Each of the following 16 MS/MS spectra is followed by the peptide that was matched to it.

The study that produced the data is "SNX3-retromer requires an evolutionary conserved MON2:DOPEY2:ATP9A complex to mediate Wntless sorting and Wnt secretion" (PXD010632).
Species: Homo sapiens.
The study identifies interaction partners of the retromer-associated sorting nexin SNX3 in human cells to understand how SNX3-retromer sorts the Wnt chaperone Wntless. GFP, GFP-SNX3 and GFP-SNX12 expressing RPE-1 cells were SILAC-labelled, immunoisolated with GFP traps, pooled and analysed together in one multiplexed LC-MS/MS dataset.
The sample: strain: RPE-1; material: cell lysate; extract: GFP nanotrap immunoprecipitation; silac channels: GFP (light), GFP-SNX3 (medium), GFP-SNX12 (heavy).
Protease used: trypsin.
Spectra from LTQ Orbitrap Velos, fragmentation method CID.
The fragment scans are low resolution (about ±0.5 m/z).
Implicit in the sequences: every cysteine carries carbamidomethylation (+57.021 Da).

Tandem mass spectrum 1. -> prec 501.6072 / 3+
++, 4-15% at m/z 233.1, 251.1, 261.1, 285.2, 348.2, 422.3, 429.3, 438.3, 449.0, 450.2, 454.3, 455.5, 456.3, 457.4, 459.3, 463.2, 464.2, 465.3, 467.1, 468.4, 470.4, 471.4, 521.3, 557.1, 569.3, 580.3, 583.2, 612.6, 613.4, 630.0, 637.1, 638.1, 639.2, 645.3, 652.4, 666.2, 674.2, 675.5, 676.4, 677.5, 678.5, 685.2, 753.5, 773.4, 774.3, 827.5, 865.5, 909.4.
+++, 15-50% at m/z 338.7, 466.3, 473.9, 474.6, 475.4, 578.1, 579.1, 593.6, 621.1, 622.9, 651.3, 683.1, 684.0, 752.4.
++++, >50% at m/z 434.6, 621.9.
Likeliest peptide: M[Oxidation]LSNK[Label:2H(4)]PQDFQIR[Label:13C(6)] [firm]
Peak identities: 621.9 y10++, 455.5 y7++, 909.4 y7+, 569.3 y4+, 233.1 a2+, 678.5 y11++, 422.3 y3+, 261.1 b2+, 348.2 b3+, 521.3 y8++

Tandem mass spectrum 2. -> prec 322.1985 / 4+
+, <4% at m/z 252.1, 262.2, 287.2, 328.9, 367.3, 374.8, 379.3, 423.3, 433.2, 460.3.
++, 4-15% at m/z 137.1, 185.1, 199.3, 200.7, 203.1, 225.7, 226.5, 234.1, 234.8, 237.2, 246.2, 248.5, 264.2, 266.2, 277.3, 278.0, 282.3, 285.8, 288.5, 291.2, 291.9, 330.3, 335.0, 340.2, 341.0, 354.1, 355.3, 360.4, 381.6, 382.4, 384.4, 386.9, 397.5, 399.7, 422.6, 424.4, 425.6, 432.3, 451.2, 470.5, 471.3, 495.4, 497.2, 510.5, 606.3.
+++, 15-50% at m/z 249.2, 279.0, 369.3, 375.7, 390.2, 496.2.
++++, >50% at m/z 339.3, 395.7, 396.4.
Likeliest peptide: VR[Label:13C(6)15N(4)]TELADK[Label:13C(6)15N(2)]VTK[Label:13C(6)15N(2)] [firm]
Peak identities: 339.3 y6++ or a3+, 395.7 y7++, 496.2 b4+, 266.2 b2+, 246.2 y4++, 248.5 b4++, 341.0 b6++ or y9+++, 386.9 y7-H2O++, 606.3 y5+, 355.3 y3+, 497.2 b4+ iso1, 367.3 b3+

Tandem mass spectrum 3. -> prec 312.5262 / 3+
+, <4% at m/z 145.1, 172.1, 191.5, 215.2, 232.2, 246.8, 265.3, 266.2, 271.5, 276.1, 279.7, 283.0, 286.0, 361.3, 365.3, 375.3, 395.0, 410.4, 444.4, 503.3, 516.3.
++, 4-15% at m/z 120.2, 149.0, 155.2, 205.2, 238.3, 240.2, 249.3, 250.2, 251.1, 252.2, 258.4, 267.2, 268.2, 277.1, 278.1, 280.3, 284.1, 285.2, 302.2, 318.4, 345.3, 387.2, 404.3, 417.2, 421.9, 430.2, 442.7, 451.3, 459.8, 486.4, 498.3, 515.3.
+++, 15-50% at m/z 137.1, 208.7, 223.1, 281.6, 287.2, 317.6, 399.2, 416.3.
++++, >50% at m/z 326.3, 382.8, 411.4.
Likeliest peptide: NGIK[Label:13C(6)15N(2)]VNFK[Label:13C(6)15N(2)] [firm]
Peak identities: 326.3 y5++, 411.4 y7++, 382.8 y6++, 317.6 b6++, 208.7 y3++, 416.3 y3+, 399.2 y3-NH3+, 137.1 y1-H2O+, 515.3 y4+, 284.1 y2-H2O+, 302.2 y2+, 417.2 y3+ iso1, 120.2 imm. F, 516.3 y4+ iso1, 172.1 b2+

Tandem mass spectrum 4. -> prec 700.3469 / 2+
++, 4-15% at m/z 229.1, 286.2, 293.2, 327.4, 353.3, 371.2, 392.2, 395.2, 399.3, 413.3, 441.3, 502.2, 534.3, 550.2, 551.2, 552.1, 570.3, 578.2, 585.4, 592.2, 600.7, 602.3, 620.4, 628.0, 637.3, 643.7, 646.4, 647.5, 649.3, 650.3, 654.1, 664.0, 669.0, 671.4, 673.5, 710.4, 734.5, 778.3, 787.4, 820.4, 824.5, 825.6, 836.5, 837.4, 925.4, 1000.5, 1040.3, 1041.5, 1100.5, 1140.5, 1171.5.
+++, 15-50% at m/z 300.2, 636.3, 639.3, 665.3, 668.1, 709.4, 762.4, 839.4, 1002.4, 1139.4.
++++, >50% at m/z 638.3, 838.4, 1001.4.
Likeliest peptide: IDAVYEAPQEEK[Label:13C(6)15N(2)] [firm]
Peak identities: 1001.4 y8+, 638.3 y5+, 838.4 y7+, 1002.4 y8+ iso1, 709.4 y6+, 639.3 y5+ iso1, 839.4 y7+ iso1, 300.2 b3+, 762.4 b7+, 371.2 a4+, 710.4 y6+ iso1, 1100.5 y9+, 534.3 a5+, 229.1 b2+, 399.3 b4+, 395.2 y3-H2O+, 1171.5 y10+, 820.4 y7-H2O+, 413.3 y3+

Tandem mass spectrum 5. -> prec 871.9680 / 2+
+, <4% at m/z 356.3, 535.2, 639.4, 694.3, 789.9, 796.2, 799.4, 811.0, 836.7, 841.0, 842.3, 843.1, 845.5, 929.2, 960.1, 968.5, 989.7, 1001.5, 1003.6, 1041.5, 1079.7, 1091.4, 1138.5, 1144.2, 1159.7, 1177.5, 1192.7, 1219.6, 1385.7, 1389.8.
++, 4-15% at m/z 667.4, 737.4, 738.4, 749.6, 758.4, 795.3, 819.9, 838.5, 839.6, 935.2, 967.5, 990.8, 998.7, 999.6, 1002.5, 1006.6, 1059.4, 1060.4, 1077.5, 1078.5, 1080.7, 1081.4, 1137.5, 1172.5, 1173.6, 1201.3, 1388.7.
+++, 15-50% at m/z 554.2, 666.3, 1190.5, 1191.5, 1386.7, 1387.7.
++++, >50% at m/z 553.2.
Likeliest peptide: ALVTYDLETAIPSSTR[Label:13C(6)] [good]
Peak identities: 553.2 y5+, 1190.5 b11+, 666.3 y6+, 554.2 y5+ iso1, 1172.5 b11-H2O+, 1080.7 y10+, 1059.4 b10-H2O+, 838.5 y8+, 1173.6 b11-H2O+ iso1, 737.4 y7+, 1077.5 b10+, 1060.4 b10-H2O+ iso1, 1078.5 b10+ iso1, 967.5 y9+, 839.6 y8+ iso1, 758.4 b7-H2O+, 667.4 y6+ iso1, 1006.6 b9+, 738.4 y7+ iso1, 1177.5 y11-H2O+, 535.2 y5-H2O+, 968.5 y9+ iso1

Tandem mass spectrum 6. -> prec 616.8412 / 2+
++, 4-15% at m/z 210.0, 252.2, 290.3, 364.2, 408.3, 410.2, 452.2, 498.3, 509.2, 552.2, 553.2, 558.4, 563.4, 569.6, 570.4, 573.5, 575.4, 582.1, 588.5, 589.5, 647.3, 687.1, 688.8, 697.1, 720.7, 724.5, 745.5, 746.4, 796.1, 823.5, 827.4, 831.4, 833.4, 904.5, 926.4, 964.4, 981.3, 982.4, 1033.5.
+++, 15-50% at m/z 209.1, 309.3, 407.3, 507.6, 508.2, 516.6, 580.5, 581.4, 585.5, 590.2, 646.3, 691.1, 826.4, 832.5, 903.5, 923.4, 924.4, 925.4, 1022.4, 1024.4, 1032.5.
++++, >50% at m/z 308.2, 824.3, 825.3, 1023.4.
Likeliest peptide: SIEASVHVSAPK[Label:13C(6)15N(2)] [firm]
Peak identities: 1032.5 y10+, 646.3 y6+, 832.5 y8+, 903.5 y9+, 1033.5 y10+ iso1, 410.2 y4+, 745.5 y7+, 647.3 y6+ iso1, 573.5 y11++, 833.4 y8+ iso1, 981.3 b10+, 904.5 y9+ iso1, 364.2 y7-H2O++, 252.2 y2+, 452.2 y9++, 823.5 b8+, 964.4 b10-NH3+

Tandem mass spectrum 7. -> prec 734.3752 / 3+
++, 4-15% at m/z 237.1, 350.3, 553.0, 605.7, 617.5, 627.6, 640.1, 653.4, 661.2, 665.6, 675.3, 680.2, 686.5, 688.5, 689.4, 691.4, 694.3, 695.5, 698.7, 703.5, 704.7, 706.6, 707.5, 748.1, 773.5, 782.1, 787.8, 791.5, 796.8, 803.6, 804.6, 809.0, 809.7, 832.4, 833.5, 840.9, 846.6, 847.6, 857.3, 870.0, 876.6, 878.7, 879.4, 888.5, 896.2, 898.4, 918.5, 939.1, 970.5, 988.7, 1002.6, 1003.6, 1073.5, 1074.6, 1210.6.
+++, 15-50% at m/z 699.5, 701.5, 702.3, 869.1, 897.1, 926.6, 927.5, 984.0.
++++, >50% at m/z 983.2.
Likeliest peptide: VHLDIQVGEHANDYAEIAAK[Label:13C(6)15N(2)] [firm]
Peak identities: 983.2 y18++, 701.5 y19+++, 926.6 y17++, 869.1 y16++, 698.7 y13++, 1073.5 y10+, 688.5 b6-H2O+, 773.5 y7+, 605.7 y11++, 1002.6 y9+, 237.1 b2+, 988.7 b18++, 1210.6 y11+, 888.5 y8+, 1074.6 y10+ iso1, 350.3 b3+, 1003.6 y9+ iso1

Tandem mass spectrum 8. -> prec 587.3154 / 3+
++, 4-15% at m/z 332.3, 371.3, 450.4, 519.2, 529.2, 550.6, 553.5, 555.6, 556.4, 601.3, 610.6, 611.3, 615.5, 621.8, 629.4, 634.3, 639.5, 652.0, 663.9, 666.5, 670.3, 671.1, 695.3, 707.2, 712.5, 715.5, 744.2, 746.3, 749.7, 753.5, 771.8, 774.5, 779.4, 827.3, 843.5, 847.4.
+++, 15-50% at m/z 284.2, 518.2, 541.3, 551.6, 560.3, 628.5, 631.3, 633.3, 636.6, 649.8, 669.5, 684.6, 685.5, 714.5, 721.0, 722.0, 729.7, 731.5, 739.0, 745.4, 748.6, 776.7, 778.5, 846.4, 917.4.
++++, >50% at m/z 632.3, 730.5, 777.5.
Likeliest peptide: FK[Label:13C(6)15N(2)]PGYLEATLNWFR[Label:13C(6)15N(4)] [firm]
Peak identities: 632.3 y4+, 739.0 y12++, 518.2 y3+, 633.3 y4+ iso1, 745.4 y5+, 284.2 b2+, 714.5 b6+, 846.4 y6+, 917.4 y7+, 843.5 b7+, 519.2 y3+ iso1, 746.3 y5+ iso1, 332.3 y2+, 621.8 b11++, 601.3 b5+, 847.4 y6+ iso1

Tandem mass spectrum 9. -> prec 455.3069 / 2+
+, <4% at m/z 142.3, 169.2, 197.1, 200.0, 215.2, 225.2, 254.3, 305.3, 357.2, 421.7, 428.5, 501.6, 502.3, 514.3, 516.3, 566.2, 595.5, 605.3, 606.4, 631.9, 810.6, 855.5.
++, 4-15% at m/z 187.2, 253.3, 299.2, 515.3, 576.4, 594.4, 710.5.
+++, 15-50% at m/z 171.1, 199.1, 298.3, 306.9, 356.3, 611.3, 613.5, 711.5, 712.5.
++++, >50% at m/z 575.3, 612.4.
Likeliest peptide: VVVPPLPGK[Label:2H(4)] [firm]
Peak identities: 612.4 y6+, 711.5 y7+, 356.3 y7++, 199.1 b2+, 613.5 y6+ iso1, 298.3 b3+, 306.9 y6++, 171.1 a2+, 712.5 y7+ iso1, 515.3 y5+, 594.4 y6-H2O+, 516.3 y5+ iso1, 605.3 b6+, 595.5 y6-H2O+ iso1, 305.3 y3+

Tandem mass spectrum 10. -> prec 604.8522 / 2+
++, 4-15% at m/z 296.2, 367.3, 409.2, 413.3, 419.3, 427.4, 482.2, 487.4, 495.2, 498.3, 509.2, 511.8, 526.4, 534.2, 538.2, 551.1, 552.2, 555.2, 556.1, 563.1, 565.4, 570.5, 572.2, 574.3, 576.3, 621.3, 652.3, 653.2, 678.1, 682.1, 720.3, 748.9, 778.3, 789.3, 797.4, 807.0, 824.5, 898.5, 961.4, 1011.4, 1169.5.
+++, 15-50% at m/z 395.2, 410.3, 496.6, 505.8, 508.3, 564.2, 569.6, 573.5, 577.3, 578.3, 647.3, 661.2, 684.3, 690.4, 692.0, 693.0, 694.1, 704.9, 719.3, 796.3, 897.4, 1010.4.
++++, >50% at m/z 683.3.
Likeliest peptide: VVLTLSTQADR[Label:13C(6)] [firm]
Peak identities: 683.3 y6+, 1010.4 y9+, 796.3 y7+, 897.4 y8+, 578.3 y5-H2O+, 508.3 b5-H2O+, 505.8 y9++, 684.3 y6+ iso1, 395.2 b4-H2O+, 526.4 b5+, 797.4 y7+ iso1, 495.2 y4+, 367.3 y3+, 778.3 y7-H2O+, 413.3 b4+, 898.5 y8+ iso1, 296.2 y2+, 555.2 y10++, 509.2 b5-H2O+ iso1, 824.5 b8-H2O+

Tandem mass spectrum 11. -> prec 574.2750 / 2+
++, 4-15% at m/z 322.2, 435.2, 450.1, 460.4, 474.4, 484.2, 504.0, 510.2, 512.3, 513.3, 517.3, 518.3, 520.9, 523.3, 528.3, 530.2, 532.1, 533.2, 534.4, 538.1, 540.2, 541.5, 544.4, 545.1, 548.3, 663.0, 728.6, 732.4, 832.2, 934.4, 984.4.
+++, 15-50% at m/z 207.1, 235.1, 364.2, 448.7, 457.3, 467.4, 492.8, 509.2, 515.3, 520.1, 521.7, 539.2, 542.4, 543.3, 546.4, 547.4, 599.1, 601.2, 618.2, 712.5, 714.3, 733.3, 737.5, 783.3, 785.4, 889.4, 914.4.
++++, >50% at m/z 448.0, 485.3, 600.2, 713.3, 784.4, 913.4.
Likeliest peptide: YAEALDYHR[Label:13C(6)15N(4)] [firm]
Peak identities: 600.2 y4+, 713.3 y5+, 784.4 y6+, 485.3 y3+, 913.4 y7+, 235.1 b2+, 492.8 y8++, 207.1 a2+, 457.3 y7++, 714.3 y5+ iso1, 785.4 y6+ iso1, 914.4 y7+ iso1, 601.2 y4+ iso1, 364.2 b3+, 984.4 y8+, 435.2 b4+, 322.2 y2+, 530.2 b5-H2O+

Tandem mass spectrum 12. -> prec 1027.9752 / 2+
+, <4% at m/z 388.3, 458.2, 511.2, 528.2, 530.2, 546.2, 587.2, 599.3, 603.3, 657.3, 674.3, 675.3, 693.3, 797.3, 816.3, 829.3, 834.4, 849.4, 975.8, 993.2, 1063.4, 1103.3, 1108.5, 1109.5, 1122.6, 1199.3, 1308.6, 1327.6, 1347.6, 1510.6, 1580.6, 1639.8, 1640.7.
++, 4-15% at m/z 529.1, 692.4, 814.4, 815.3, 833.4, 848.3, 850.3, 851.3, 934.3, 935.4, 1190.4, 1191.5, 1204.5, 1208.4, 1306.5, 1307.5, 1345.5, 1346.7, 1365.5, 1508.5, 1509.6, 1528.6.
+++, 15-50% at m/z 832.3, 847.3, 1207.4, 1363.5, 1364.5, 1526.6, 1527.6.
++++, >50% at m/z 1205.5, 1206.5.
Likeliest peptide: ASEQIYGTPSSSPYECLR[Label:13C(6)15N(4)] [firm]
Peak identities: 1205.5 y10+, 1206.5 y10+ iso1, 847.3 y6+, 1363.5 y12+, 1526.6 y13+, 1364.5 y12+ iso1, 1527.6 y13+ iso1, 832.3 b8-H2O+, 934.3 y7+, 848.3 y6+ iso1, 850.3 b8+, 1306.5 y11+, 1345.5 y12-H2O+, 1508.5 y13-H2O+, 1307.5 y11+ iso1, 935.4 y7+ iso1, 851.3 b8+ iso1, 1208.4 b12+, 529.1 b5+, 1190.4 b12-H2O+, 692.4 b6+, 674.3 b6-H2O+, 511.2 b5-H2O+, 603.3 y10++, 1640.7 y14+ iso1, 1108.5 y9+, 587.2 y4+, 1639.8 y14+, 458.2 y3+, 1109.5 y9+ iso1, 530.2 b5+ iso1, 693.3 b6+ iso1, 1103.3 b11-H2O+, 829.3 y6-H2O+, 1580.6 b15-NH3+

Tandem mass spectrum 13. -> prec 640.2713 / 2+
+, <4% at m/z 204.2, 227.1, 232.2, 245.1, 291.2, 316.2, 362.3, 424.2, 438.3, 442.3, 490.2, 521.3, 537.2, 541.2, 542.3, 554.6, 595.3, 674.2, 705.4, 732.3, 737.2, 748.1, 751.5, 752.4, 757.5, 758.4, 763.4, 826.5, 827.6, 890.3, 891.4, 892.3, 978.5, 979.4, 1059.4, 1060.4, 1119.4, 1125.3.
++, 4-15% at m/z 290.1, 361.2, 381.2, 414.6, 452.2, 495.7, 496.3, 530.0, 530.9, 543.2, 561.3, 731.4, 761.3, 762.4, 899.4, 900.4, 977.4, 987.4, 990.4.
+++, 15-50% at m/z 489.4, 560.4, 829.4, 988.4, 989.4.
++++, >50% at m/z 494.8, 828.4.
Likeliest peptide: GYCAPGMECVK[Label:13C(6)15N(2)] [firm]
Peak identities: 828.4 y7+, 829.4 y7+ iso1, 899.4 y8+, 381.2 b3+, 900.4 y8+ iso1, 543.2 y4+, 731.4 y6+, 452.2 b4+, 737.2 b7+, 1059.4 y9+, 1125.3 b10+, 674.2 y5+, 732.3 y6+ iso1

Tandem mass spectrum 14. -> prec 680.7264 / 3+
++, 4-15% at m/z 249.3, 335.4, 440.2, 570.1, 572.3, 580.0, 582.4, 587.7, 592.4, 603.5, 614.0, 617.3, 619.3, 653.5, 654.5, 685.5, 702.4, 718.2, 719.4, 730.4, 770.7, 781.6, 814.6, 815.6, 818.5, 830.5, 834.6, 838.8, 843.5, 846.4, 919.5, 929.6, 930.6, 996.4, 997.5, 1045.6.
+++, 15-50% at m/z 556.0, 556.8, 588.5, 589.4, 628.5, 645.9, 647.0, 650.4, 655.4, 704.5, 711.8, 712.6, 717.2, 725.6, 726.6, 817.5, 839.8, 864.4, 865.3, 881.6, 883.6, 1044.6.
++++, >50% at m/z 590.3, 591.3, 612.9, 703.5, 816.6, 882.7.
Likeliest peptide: YLSHSEFK[Label:2H(4)]DLILPTIQK[Label:2H(4)] [firm]
Peak identities: 590.3 y5+, 703.5 y6+, 882.7 y15++, 612.9 b10++, 816.6 y7+, 704.5 y6+ iso1, 864.4 b7+, 817.5 y7+ iso1, 881.6 b15++, 865.3 b7+ iso1, 1044.6 y9+, 929.6 y8+, 846.4 b7-H2O+, 770.7 y13++, 1045.6 y9+ iso1

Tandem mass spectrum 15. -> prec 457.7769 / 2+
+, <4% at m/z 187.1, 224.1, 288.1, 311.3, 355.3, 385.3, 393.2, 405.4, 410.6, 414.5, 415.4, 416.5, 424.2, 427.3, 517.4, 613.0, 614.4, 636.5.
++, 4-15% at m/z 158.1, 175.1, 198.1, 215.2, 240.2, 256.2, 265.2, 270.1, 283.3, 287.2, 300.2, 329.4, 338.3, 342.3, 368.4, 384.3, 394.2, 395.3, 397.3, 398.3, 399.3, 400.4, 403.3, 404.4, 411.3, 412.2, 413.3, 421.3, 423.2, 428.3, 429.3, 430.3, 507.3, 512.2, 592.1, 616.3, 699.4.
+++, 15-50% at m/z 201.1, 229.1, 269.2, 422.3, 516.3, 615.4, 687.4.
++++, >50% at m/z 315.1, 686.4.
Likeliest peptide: DIAVLFTK[Label:13C(6)15N(2)] [firm]
Peak identities: 686.4 y6+, 201.1 a2+, 615.4 y5+, 687.4 y6+ iso1, 516.3 y4+, 229.1 b2+, 399.3 b4+, 300.2 b3+, 403.3 y3+, 256.2 y2+, 616.3 y5+ iso1, 512.2 b5+, 517.4 y4+ iso1

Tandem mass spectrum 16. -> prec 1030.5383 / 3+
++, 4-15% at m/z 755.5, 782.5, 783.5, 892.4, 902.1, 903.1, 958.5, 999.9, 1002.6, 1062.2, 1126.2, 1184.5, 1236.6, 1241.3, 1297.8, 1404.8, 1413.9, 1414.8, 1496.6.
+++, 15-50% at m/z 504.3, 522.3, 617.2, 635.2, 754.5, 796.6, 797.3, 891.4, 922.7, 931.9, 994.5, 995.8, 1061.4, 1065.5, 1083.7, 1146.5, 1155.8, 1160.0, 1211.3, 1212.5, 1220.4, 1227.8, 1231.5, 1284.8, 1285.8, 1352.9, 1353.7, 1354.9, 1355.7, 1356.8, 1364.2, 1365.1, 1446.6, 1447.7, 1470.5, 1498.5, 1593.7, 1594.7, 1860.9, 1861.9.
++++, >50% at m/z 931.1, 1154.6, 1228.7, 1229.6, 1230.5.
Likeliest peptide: EAALHIFWNFPGIFGNQQQHYLDVIK[Label:2H(4)] [firm]
Peak identities: 931.1 y16++, 1229.6 b10+, 1154.6 y19++, 1230.5 b10+ iso1, 1227.8 y20++, 1364.2 b23++, 635.2 b6+, 1284.8 y21++, 1353.7 y22++, 1470.5 b25++, 522.3 b5+, 1446.6 y12+, 891.4 y7+, 1593.7 y13+, 504.3 b5-H2O+, 1860.9 y16+, 754.5 y6+, 797.3 y13++, 1594.7 y13+ iso1, 1065.5 b9-NH3+, 1061.4 y18++, 617.2 b6-H2O+, 1404.8 b24-H2O++, 1297.8 b22-H2O++, 1496.6 b13+, 782.5 b7+, 892.4 y7+ iso1, 1241.3 b21-H2O++, 1413.9 b24++